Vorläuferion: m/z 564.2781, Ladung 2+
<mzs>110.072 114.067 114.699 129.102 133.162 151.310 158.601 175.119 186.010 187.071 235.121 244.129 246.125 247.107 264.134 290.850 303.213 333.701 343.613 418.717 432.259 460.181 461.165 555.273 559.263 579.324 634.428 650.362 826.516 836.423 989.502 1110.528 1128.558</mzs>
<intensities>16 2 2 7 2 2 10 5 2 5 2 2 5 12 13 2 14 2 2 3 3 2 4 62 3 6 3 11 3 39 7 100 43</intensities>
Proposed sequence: QYGEAFEKR (prob. 99%)
Mass error: +0.8 ppm
Bond coverage: 6 of 8
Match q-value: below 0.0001
Protein: Dihydrolipoyllysine-residue succinyltransferase component of 2-oxoglutarate dehydrogenase complex (sucB, P0AFG7)
Location: 219-227
Neutral mass: 1126.542 Da
Assignments:
175.119 y1
303.213 y2
432.259 y3
579.324 y4
650.362 y5
836.423 y7
418.717 y7++
460.181 b4-H2O
461.165 b4-NH3
264.134 a2
555.273 prec-H2O++
187.071 GE internal

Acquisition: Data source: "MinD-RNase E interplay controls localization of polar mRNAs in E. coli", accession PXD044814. The biological source of the sample is Escherichia coli. Experimental condition: strain: chi1488 (minicell-producing); material: minicells (cell poles); extract: anti-GFP pull-down of MS2-GFP-bound RNA, on-bead tryptic digest. Enzyme: trypsin. Instrument used: Q Exactive Plus. Fragments with a clear isotope pattern were recalculated as singly charged ions.